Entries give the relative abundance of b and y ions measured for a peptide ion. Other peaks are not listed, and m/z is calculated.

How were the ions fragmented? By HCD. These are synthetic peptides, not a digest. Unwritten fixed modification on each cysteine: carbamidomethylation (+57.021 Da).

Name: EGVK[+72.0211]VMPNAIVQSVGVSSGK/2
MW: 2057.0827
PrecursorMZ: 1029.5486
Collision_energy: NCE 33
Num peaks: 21
147.113 9 y1
187.071 12 b2
204.134 8 y2
286.140 10 b3
291.166 11 y3
378.198 30 y4
486.256 39 b4
534.288 34 y6
585.324 25 b5
623.344 11 y13++
633.357 18 y7
716.365 8 b6
720.389 31 y8
848.447 24 y9
947.516 33 y10
1060.600 11 y11
1131.637 8 y12
1245.680 9 y13
1342.733 100 y14
1473.773 39 y15
1572.841 14 y16

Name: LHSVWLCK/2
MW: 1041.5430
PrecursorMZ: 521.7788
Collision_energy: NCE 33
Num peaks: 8
147.113 25 y1
251.150 92 b2
338.182 9 b3
437.251 5 b4
606.307 20 y4
705.375 9 y5
792.407 100 y6
896.445 4 b7

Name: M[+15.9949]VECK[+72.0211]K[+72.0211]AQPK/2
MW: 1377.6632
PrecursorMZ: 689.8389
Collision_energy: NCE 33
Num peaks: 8
147.113 27 y1
244.166 100 y2
247.111 42 b2
372.224 9 y3
376.154 27 b3
443.261 25 y4
643.377 33 y5
843.493 21 y6

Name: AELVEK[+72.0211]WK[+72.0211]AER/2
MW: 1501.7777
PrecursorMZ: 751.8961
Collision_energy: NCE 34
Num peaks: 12
175.119 95 y1
201.087 100 b2
304.162 16 y2
314.171 54 b3
375.199 29 y3
413.239 13 b4
564.800 8 b8++
575.315 34 y4
761.394 26 y5
961.510 45 y6
1090.553 47 y7
1189.621 14 y8

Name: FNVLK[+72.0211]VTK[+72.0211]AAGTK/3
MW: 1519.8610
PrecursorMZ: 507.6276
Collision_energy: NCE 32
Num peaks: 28
147.113 35 y1
224.132 3 y5++
248.160 9 y2
262.119 76 b2
305.182 32 y3
324.190 7 y6++
337.697 16 b5++
361.187 64 b3
374.714 20 y7++
376.219 44 y4
387.231 1 b6++
424.248 3 y8++
437.755 1 b7++
447.256 88 y5
474.271 27 b4
524.306 5 y9++
537.813 2 b8++
573.332 2 b9++
580.848 9 y10++
637.361 1 b11++
647.372 68 y6
674.387 32 b5
748.420 100 y7
773.456 9 b6
847.488 31 y8
874.503 1 b7
1047.604 11 y9
1145.656 1 b9

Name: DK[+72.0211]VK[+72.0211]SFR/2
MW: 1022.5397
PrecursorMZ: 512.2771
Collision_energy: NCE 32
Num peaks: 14
175.119 20 y1
308.171 1 b4++
316.150 58 b2
322.187 10 y2
354.706 6 y5++
409.219 40 y3
415.219 13 b3
425.221 1 b6++
454.764 5 y6++
609.336 77 y4
615.335 2 b4
702.367 6 b5
708.404 100 y5
908.520 1 y6

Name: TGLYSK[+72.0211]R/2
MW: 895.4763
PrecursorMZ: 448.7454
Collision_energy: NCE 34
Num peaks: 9
159.076 21 b2
175.119 21 y1
272.160 7 b3
313.169 3 y4++
375.235 6 y2
462.267 50 y3
625.330 100 y4
738.414 24 y5
795.436 28 y6

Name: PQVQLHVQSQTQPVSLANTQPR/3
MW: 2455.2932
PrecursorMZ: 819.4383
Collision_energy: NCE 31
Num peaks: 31
175.119 68 y1
226.119 60 b2
272.172 18 y2
308.164 1 y5++
325.187 11 b3
352.198 11 b6++
465.761 12 b8++
501.278 10 y4
509.277 1 b9++
541.801 15 y10++
566.330 100 b5
615.321 24 y5
623.831 5 b11++
686.358 36 y6
687.860 12 b12++
703.389 18 b6
736.386 8 b13++
877.463 46 y16++
886.474 71 y8
921.497 1 b17++
930.516 24 b8
945.993 4 y17++
978.518 2 b18++
985.543 18 y9
1002.535 2 y18++
1017.548 4 b9
1082.595 65 y10
1246.654 10 b11
1311.702 5 y12
1374.712 3 b12
1526.792 1 y14

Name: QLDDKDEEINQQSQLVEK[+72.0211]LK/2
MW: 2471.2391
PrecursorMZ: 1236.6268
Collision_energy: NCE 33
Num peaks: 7
260.197 33 y2
460.313 67 y3
589.356 100 y4
688.424 45 y5
728.831 29 b12++
801.508 42 y6
1386.759 78 y11

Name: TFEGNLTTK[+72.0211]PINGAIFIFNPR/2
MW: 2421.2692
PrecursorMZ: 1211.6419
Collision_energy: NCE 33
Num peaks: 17
175.119 16 y1
249.123 12 b2
272.172 23 y2
386.215 10 y3
533.283 18 y4
549.230 5 b5
646.367 9 y5
662.314 13 b6
793.436 19 y6
906.520 9 y7
1034.578 9 y9
1148.621 11 y10
1261.705 5 y11
1358.758 100 y12
1558.874 14 y13
1659.922 10 y14
1760.969 7 y15

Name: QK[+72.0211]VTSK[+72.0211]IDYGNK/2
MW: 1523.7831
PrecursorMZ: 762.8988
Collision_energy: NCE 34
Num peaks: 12
147.113 34 y1
261.156 26 y2
318.177 46 y3
329.182 64 b2
428.250 24 b3
481.241 100 y4
596.267 65 y5
709.352 40 y6
909.468 29 y7
996.500 59 y8
1097.547 95 y9
1196.616 73 y10

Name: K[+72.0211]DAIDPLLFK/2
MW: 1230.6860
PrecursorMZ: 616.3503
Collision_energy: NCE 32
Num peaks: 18
147.113 67 y1
294.181 59 y2
309.205 1 y5++
316.150 100 b2
356.679 1 b6++
387.187 94 b3
407.265 25 y3
500.271 14 b4
520.349 8 y4
543.297 7 b9++
615.298 16 b5
712.351 4 b6
732.429 19 y6
825.435 9 b7
845.513 18 y7
916.550 45 y8
938.519 11 b8
1031.577 39 y9